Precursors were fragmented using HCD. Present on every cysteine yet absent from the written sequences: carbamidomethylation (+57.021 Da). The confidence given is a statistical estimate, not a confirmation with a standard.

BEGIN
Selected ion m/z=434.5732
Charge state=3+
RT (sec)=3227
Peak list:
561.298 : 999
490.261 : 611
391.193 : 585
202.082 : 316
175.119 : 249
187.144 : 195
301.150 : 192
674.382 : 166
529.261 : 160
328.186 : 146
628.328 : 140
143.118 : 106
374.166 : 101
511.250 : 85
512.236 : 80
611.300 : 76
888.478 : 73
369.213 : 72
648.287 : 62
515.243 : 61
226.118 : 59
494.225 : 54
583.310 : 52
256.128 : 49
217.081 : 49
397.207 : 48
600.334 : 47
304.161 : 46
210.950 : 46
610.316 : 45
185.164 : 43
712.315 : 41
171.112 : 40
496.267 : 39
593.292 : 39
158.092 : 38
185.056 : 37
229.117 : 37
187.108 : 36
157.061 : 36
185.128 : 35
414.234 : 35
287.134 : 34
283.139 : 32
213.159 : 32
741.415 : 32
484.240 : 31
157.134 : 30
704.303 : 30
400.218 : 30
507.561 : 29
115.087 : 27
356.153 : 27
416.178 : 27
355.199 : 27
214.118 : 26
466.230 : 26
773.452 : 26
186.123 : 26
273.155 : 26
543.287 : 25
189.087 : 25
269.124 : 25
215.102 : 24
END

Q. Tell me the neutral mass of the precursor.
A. It is 1300.698 Da, since (m/z − 1.00728) × 3 gives that value.

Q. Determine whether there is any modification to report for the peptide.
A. Nope.

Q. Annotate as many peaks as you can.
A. 175.119 is y1 +R, 304.161 is y2 +E, 391.193 is y3 +S, 490.261 is y4 +V, 561.298 is y5 +A, 674.382 is y6 +L, 773.452 is y7 +V, 888.478 is y8 +D, 202.082 is b2 +SN, 301.150 is b3 +V, 414.234 is b4 +L, 529.261 is b5 +D, 628.328 is b6 +V, 741.415 is b7 +L, 158.092 is y1-NH3, 287.134 is y2-NH3, 374.166 is y3-NH3, 543.287 is y5-H2O, 185.056 is b2-NH3, 283.139 is b3-H2O, 397.207 is b4-NH3, 511.250 is b5-H2O, 512.236 is b5-NH3, 610.316 is b6-H2O, 611.300 is b6-NH3, 273.155 is a3, 600.334 is a6, 143.118 is internal AV-CO, 157.134 is internal LA-CO, 171.112 is internal AV, 185.128 is internal LA, 185.164 is internal VL-CO, 186.123 is internal NV-CO, 187.108 is internal VS, 189.087 is internal SE-CO, 213.159 is internal VL, 214.118 is internal NV, 215.102 is internal DV, 217.081 is internal SE, 229.117 is internal LD, 328.186 is internal VLD

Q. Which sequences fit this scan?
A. SNVLDVLAVSER (0.99)

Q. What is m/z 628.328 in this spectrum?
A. Ion: b6. m/z: 628.328. Corresponds to the first 6 residues (SNVLDV), charge 1+.